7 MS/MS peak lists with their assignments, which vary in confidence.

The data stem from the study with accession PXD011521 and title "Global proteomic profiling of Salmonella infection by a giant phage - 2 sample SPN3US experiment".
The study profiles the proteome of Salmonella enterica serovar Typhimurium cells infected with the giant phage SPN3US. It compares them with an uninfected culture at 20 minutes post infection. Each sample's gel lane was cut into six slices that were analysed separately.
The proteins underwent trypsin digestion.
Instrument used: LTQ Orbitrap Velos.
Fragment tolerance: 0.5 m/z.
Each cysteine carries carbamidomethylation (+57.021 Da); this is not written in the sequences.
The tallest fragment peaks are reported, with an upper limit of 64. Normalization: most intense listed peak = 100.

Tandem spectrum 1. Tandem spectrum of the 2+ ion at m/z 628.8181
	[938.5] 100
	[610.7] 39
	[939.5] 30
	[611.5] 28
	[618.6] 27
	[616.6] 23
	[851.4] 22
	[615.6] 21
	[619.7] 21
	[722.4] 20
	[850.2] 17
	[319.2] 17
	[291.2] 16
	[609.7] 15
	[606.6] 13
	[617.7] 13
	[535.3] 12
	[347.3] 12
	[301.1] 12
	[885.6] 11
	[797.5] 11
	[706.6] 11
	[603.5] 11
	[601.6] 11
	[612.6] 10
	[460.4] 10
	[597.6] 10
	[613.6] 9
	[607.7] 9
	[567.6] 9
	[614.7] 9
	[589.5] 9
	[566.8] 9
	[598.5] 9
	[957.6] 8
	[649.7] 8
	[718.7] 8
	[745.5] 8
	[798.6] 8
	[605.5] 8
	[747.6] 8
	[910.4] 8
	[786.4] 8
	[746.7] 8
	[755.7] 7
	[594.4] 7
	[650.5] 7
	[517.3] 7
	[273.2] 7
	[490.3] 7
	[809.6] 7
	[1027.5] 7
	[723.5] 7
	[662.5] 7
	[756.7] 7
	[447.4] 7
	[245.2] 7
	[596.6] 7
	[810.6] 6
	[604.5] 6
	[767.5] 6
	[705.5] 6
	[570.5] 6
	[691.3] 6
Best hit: [+42.0106]-FESEVYILSK
Certainty: 0.99
Calculated mass: 1255.6336 Da; Bond coverage: 5 of 9
Fragment assignments: 291.2 -> a2 | 301.1 -> b2-H2O | 319.2 -> b2 | 347.3 -> y3 | 460.4 -> y4 | 517.3 -> b4-H2O | 535.3 -> b4 | 605.5 -> y5-H2O | 705.5 -> y6-NH3 | 722.4 -> y6 | 723.5 -> y6+i | 797.5 -> b6 | 851.4 -> y7 | 910.4 -> b7 | 938.5 -> y8 | 939.5 -> y8+i

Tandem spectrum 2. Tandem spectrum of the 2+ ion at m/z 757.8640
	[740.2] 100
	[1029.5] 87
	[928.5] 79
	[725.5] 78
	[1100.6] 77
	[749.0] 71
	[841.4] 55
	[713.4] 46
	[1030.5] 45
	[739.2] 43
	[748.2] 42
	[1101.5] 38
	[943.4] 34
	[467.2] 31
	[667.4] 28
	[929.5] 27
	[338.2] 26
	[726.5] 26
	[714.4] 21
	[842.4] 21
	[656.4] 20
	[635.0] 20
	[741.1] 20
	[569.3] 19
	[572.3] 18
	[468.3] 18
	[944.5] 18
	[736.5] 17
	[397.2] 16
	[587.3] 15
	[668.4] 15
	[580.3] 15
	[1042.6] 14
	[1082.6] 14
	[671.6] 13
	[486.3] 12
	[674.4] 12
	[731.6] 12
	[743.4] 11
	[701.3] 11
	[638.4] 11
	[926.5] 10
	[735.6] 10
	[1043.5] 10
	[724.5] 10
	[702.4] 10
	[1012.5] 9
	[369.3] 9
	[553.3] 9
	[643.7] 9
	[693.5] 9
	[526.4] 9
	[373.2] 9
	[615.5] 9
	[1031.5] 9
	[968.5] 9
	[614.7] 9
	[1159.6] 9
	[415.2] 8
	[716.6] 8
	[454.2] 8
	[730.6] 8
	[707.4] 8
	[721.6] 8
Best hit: LDSVATSSSSLEYR
Certainty: 0.99
Calculated mass: 1513.7260 Da; Bond coverage: 8 of 13
Fragment assignments: 338.2 -> y2 | 397.2 -> b4-H2O | 415.2 -> b4 | 467.2 -> y3 | 486.3 -> b5 | 569.3 -> b6-H2O | 580.3 -> y4 | 587.3 -> b6 | 656.4 -> b7-H2O | 667.4 -> y5 | 668.4 -> y5+i | 674.4 -> b7 | 743.4 -> b8-H2O | 749.0 -> prec-H2O(2+) | 841.4 -> y7 | 842.4 -> y7+i | 928.5 -> y8 | 929.5 -> y8+i | 1012.5 -> y9-NH3 | 1029.5 -> y9 | 1030.5 -> y9+i | 1082.6 -> y10-H2O | 1100.6 -> y10 | 1101.5 -> y10+i | 1159.6 -> b12-H2O

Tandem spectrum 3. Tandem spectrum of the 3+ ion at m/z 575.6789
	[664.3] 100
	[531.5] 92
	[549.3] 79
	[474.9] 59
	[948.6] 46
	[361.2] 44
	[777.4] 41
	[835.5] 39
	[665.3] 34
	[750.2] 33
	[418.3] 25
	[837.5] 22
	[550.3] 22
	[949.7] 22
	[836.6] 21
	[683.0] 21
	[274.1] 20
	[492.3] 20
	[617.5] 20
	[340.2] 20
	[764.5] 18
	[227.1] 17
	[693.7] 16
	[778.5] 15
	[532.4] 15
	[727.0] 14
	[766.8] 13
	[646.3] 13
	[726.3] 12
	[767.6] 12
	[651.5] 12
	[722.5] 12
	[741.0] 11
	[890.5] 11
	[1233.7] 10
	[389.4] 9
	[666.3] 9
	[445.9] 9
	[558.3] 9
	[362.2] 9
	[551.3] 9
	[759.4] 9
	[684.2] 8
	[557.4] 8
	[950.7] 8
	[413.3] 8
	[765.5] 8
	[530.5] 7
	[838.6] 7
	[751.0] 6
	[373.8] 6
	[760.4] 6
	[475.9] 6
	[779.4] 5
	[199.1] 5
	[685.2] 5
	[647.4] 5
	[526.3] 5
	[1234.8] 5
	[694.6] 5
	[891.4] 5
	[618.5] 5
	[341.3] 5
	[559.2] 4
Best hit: ILLPLTLAILDGMSVR
Certainty: 0.99
Calculated mass: 1724.0270 Da; Bond coverage: 11 of 15
Fragment assignments: 199.1 -> a2 | 227.1 -> b2 | 274.1 -> y2 | 340.2 -> b3 | 361.2 -> y3 | 362.2 -> y3+i | 389.4 -> y7(2+) | 418.3 -> b8(2+) | 445.9 -> y8(2+) | 474.9 -> b9(2+) | 492.3 -> y4 | 531.5 -> b10(2+) | 549.3 -> y5 | 617.5 -> b12(2+) | 646.3 -> y6-H2O | 647.4 -> y6-H2O+i | 651.5 -> b6 | 664.3 -> y6 | 665.3 -> y6+i | 683.0 -> b13(2+) | 693.7 -> y13(2+) | 726.3 -> b14(2+) | 741.0 -> y14-H2O(2+) | 750.2 -> y14(2+) | 759.4 -> y7-H2O | 764.5 -> b7 | 765.5 -> b7+i | 777.4 -> y7 | 778.5 -> y7+i | 835.5 -> b8 | 836.6 -> b8+i | 890.5 -> y8 | 891.4 -> y8+i | 948.6 -> b9 | 949.7 -> b9+i | 1233.7 -> b12 | 1234.8 -> b12+i

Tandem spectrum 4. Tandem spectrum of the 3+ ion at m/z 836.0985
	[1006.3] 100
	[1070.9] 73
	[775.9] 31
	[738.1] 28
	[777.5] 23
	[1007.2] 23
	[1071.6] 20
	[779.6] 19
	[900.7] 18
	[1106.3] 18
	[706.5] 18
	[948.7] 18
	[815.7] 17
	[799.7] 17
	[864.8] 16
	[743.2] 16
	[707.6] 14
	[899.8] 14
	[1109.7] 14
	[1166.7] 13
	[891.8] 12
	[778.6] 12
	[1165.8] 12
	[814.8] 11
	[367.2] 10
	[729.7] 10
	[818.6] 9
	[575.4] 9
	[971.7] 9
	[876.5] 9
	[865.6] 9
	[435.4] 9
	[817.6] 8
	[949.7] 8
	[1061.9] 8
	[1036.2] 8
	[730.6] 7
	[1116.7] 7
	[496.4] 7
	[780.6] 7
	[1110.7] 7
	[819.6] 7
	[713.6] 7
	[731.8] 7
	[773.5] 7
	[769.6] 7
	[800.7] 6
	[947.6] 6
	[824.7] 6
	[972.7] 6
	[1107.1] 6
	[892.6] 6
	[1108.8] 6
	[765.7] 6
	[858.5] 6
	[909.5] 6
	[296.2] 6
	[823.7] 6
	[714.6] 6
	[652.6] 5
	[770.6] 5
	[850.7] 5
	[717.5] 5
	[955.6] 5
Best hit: [-17.0265]-QALAEDNLALAESLLGHPFTISGR
Certainty: 0.90
Calculated mass: 2505.2864 Da; Bond coverage: 11 of 23
Fragment assignments: 296.2 -> b3 | 367.2 -> b4 | 496.4 -> b5 | 738.1 -> y21(3+) | 743.2 -> y14(2+) | 775.9 -> y22(3+) | 777.5 -> y7 | 778.6 -> y7+i | 799.7 -> y15(2+) | 891.8 -> y17(2+) | 909.5 -> b9 | 948.7 -> y18(2+) | 971.7 -> y9 | 972.7 -> y9+i | 1006.3 -> y19(2+) | 1070.9 -> y20(2+) | 1106.3 -> y21(2+) | 1166.7 -> b23(2+)

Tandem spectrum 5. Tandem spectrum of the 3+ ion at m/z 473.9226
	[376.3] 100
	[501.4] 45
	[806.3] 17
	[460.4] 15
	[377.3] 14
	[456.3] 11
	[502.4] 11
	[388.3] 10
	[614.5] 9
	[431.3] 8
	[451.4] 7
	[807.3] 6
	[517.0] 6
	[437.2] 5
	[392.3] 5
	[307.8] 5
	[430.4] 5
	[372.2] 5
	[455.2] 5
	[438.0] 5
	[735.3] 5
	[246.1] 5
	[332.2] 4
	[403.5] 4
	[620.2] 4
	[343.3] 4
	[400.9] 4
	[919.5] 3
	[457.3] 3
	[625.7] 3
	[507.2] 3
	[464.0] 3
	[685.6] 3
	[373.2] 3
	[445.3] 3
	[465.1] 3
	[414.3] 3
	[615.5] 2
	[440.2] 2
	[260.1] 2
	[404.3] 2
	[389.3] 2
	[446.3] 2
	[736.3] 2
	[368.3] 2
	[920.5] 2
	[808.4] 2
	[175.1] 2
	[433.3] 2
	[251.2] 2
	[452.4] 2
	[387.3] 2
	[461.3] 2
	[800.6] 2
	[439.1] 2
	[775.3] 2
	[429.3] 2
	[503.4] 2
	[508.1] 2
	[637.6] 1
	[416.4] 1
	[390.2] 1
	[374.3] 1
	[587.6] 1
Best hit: DMM[+15.9949]LLDALIQLK
Certainty: 0.55
Other contenders: DM[+15.9949]MLLDALIQLK 0.40
Fragment assignments for the first candidate: 260.1 -> y2 | 343.3 -> y6(2+) | 368.3 -> b6(2+) | 388.3 -> y3 | 389.3 -> y3+i | 400.9 -> y7(2+) | 460.4 -> b8(2+) | 501.4 -> y4 | 502.4 -> y4+i | 507.2 -> b4 | 517.0 -> b9(2+) | 614.5 -> y5 | 615.5 -> y5+i | 620.2 -> b5 | 685.6 -> y6 | 735.3 -> b6 | 736.3 -> b6+i | 806.3 -> b7 | 807.3 -> b7+i | 919.5 -> b8 | 920.5 -> b8+i

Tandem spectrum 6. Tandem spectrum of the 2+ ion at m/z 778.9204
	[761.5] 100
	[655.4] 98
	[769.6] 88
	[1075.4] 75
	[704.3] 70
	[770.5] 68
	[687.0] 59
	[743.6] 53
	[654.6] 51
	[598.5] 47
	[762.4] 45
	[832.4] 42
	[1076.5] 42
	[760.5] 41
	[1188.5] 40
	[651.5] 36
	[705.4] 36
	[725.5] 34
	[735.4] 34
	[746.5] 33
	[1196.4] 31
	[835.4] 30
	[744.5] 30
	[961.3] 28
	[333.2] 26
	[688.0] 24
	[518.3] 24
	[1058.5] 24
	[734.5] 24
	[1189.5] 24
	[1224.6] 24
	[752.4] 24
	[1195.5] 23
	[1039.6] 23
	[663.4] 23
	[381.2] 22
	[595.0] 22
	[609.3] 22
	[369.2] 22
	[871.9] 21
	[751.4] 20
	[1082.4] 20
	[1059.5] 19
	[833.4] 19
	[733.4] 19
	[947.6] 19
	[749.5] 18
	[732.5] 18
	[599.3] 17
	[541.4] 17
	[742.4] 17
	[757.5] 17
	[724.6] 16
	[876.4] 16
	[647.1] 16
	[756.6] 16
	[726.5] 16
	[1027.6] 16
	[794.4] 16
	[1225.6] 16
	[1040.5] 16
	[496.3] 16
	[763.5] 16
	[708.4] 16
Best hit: ALALLNEKGENAWK
Certainty: 0.99
Calculated mass: 1555.8358 Da; Bond coverage: 10 of 13
Fragment assignments: 333.2 -> y2 | 369.2 -> b4 | 518.3 -> y4 | 595.0 -> y10(2+) | 651.5 -> y11(2+) | 687.0 -> y12(2+) | 704.3 -> y6 | 705.4 -> y6+i | 708.4 -> b7-NH3 | 725.5 -> b7 | 726.5 -> b7+i | 743.6 -> y13(2+) | 769.6 -> prec-H2O(2+) | 832.4 -> y7 | 833.4 -> y7+i | 961.3 -> y8 | 1039.6 -> b10 | 1040.5 -> b10+i | 1058.5 -> y9-NH3 | 1059.5 -> y9-NH3+i | 1075.4 -> y9 | 1076.5 -> y9+i | 1188.5 -> y10 | 1189.5 -> y10+i | 1224.6 -> b12 | 1225.6 -> b12+i

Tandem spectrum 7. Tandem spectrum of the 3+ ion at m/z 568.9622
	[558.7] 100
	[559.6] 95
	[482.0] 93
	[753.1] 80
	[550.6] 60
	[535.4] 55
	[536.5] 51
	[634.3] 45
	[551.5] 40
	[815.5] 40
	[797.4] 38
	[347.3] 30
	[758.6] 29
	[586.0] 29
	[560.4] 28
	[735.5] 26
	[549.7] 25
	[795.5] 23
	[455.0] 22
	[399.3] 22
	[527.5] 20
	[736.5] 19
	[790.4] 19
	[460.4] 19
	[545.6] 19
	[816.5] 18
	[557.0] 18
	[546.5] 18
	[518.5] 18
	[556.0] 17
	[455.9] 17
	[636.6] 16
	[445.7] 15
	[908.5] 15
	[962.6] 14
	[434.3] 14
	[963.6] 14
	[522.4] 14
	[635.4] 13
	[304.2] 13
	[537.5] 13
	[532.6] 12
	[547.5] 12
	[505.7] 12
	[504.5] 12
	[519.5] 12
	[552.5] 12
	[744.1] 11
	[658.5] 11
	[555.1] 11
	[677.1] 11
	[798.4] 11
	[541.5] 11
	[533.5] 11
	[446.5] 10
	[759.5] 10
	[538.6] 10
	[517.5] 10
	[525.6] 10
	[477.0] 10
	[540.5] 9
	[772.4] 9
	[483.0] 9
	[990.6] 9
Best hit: TVLTHSGVLYVTDDGK
Certainty: 0.99
Calculated mass: 1703.8730 Da; Bond coverage: 6 of 15
Fragment assignments: 434.3 -> y4 | 455.0 -> b9(2+) | 535.4 -> y5 | 586.0 -> b11(2+) | 634.3 -> y6 | 635.4 -> y6+i | 636.6 -> b12(2+) | 753.1 -> y14(2+) | 795.5 -> b8 | 797.4 -> y7 | 798.4 -> y7+i | 908.5 -> b9